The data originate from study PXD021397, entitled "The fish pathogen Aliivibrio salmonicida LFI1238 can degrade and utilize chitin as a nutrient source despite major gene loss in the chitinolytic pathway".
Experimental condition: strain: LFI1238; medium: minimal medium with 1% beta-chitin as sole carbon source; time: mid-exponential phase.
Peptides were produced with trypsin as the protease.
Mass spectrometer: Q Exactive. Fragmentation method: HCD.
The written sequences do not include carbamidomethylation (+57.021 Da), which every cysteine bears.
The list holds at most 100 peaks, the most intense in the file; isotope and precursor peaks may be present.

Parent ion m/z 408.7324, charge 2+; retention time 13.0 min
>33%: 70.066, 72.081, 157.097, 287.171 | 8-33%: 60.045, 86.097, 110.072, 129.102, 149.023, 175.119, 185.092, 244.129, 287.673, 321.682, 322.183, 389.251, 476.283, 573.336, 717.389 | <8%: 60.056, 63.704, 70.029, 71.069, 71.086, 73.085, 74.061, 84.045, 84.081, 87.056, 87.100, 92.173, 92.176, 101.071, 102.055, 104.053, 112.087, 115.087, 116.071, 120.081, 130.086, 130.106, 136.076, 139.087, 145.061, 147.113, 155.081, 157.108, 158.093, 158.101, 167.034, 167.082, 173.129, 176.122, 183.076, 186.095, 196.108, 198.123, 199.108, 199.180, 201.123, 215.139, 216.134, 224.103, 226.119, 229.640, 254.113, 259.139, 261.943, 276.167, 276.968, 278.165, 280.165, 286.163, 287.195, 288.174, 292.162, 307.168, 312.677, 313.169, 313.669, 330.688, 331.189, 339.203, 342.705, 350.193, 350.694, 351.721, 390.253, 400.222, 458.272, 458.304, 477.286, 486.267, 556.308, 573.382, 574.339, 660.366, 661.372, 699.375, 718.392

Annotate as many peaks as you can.
175.119 = y(1) +R; 276.167 = y(2) +T; 389.251 = y(3) +I; 476.283 = y(4) +S; 573.336 = y(5) +P; 287.171 = y(5)^2; 660.366 = y(6) +S; 330.688 = y(6)^2; 717.389 = y(7) +G; 157.097 = b(2) +VG; 244.129 = b(3) +S; 157.108 = y(1)-H2O; 158.093 = y(1)-NH3; 259.139 = y(2)-NH3; 458.272 = y(4)-H2O; 229.640 = y(4)-H2O^2; 556.308 = y(5)-NH3; 278.165 = y(5)-H2O^2; 321.682 = y(6)-H2O^2; 699.375 = y(7)-H2O; 350.193 = y(7)-H2O^2; 139.087 = b(2)-H2O; 226.119 = b(3)-H2O; 129.102 = a(2); 216.134 = a(3); 400.222 = parent-NH3^2; 145.061 = int GS; 167.082 = int SP-H2O; 173.129 = int SI-CO; 185.092 = int SP; 201.123 = int SI; 215.139 = int IT; 60.045 = imm(S); 70.066 = imm(P); 72.081 = imm(V); 74.061 = imm(T); 86.097 = imm(L/I); 112.087 = imm(R-NH3); 71.069 = imm(P) iso1; 73.085 = imm(V) iso1; 87.100 = imm(L/I) iso1; 130.106 = a(2) iso1; 158.101 = b(2) iso1; 176.122 = y(1) iso1; 186.095 = int SP iso1; 287.673 = y(5)^2 iso1; 288.174 = y(5)^2 iso2; 322.183 = y(6)-H2O^2 iso1; 331.189 = y(6)^2 iso1; 350.694 = y(7)-H2O^2 iso1; 390.253 = y(3) iso1; 477.286 = y(4) iso1; 574.339 = y(5) iso1; 661.372 = y(6) iso1; 718.392 = y(7) iso1

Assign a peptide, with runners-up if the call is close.
VGSPSITR (prob. 0.99)